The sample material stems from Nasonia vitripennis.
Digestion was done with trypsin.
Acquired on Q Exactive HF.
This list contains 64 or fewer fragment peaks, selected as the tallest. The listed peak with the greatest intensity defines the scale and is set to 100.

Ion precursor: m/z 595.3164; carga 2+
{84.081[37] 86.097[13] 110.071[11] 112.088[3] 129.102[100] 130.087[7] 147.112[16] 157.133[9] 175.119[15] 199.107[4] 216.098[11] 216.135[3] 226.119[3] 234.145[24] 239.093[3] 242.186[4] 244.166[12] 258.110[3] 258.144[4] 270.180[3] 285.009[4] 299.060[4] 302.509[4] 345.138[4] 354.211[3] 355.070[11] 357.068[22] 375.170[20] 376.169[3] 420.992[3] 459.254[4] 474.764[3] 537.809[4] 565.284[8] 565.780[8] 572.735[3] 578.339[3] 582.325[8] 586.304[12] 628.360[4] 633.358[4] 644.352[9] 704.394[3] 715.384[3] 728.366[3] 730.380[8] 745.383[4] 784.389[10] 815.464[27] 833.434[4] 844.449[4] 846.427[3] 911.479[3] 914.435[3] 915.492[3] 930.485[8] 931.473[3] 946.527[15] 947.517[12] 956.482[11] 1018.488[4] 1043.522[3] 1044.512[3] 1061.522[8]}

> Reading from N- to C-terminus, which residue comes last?
Lysine (K).

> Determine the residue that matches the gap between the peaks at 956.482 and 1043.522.
A gap of 87.040 fits serine (S), residue mass 87.032.

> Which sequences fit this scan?
KMDPQKLDSK (secure, 99%)

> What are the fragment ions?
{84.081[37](Imm-K-NH3) 86.097[13](Imm-L/I) 110.071[11](?) 112.088[3](?) 129.102[100](y1-H2O) 130.087[7](y1-NH3) 147.112[16](y1) 157.133[9](?) 175.119[15](?) 199.107[4](?) 216.098[11](?) 216.135[3](y2-H2O) 226.119[3](?) 234.145[24](y2) 239.093[3](?) 242.186[4](?) 244.166[12](?) 258.110[3](?) 258.144[4](?) 270.180[3](?) 285.009[4](?) 299.060[4](?) 302.509[4](?) 345.138[4](?) 354.211[3](PQK internal) 355.070[11](?) 357.068[22](?) 375.170[20](b3) 376.169[3](?) 420.992[3](?) 459.254[4](?) 474.764[3](?) 537.809[4](?) 565.284[8](?) 565.780[8](?) 572.735[3](?) 578.339[3](?) 582.325[8](PQKLD internal) 586.304[12](precursor-H2O²⁺) 628.360[4](?) 633.358[4](?) 644.352[9](?) 704.394[3](?) 715.384[3](?) 728.366[3](b6) 730.380[8](?) 745.383[4](?) 784.389[10](?) 815.464[27](y7) 833.434[4](?) 844.449[4](?) 846.427[3](?) 911.479[3](?) 914.435[3](?) 915.492[3](?) 930.485[8](y8) 931.473[3](?) 946.527[15](?) 947.517[12](?) 956.482[11](b8) 1018.488[4](?) 1043.522[3](b9) 1044.512[3](y9-NH3) 1061.522[8](y9)}